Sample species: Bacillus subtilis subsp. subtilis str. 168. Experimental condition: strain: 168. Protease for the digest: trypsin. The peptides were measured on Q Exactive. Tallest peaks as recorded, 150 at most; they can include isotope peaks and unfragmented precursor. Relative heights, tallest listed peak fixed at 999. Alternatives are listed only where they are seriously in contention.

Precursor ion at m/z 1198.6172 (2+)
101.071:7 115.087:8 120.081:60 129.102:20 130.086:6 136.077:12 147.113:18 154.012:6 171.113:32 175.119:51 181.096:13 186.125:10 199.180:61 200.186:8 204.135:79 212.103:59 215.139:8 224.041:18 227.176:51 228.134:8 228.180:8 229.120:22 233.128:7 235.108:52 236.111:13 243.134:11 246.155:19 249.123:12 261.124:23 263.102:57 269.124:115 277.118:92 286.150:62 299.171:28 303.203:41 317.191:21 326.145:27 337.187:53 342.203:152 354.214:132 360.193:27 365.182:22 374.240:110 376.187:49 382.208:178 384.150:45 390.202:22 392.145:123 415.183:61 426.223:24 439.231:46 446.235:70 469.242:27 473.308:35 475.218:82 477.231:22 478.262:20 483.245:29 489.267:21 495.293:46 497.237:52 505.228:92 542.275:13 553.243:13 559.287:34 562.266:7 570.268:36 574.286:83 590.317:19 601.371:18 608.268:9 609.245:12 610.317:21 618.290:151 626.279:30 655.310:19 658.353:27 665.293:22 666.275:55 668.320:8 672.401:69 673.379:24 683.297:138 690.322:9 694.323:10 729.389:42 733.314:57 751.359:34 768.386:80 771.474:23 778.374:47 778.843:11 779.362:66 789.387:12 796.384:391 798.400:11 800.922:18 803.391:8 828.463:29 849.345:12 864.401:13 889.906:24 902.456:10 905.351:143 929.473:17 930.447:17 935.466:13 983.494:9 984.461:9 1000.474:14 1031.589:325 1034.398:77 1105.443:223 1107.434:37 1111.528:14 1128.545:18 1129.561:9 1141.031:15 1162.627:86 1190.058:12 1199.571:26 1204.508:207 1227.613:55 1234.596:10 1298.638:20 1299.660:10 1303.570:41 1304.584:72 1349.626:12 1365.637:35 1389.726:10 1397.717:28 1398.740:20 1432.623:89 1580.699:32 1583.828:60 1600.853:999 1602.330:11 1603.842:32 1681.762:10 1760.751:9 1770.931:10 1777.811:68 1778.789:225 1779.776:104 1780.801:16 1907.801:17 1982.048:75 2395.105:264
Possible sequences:
  IGEDPNGIPNNLMPYVAQVAVGK [0.99]
Calculated monoisotopic mass: 2395.2206 Da | Precursor mass error: -0.3 ppm | Share of listed intensity explained: 45% | From protein: UDP-glucose 4-epimerase (galE, P55180) | Species: Bacillus subtilis | Measured neutral mass: 2395.220 Da
Peak labels:
- 101.071: imm Q
- 129.102: y1-H2O
- 130.086: y1-NH3
- 136.077: imm Y
- 147.113: y1
- 171.113: b2
- 186.125: y2-H2O
- 204.135: y2
- 228.134: internal-AVG
- 269.124: internal-PNG
- 299.171: internal-VAQ
- 303.203: y3
- 326.145: internal-PNN
- 360.193: internal-PYV
- 374.240: y4
- 382.208: internal-PNGI
- 384.150: internal-DPNG
- 415.183: b4
- 439.231: internal-IPNN
- 473.308: y5
- 559.287: internal-PYVAQ
- 570.268: internal-PNNLM
- 601.371: y6
- 608.268: b6-H2O
- 609.245: b6-NH3
- 626.279: b6
- 658.353: internal-PYVAQV
- 665.293: b7-H2O
- 666.275: b7-NH3
- 672.401: y7
- 683.297: b7
- 768.386: a8
- 771.474: y8
- 778.374: b8-H2O
- 779.362: b8-NH3
- 796.384: b8
- 800.922: y15++
- 1031.589: y10
- 1162.627: y11
- 1234.596: b12
- 1365.637: b13
- 1583.828: y15-NH3
- 1600.853: y15
- 1982.048: y19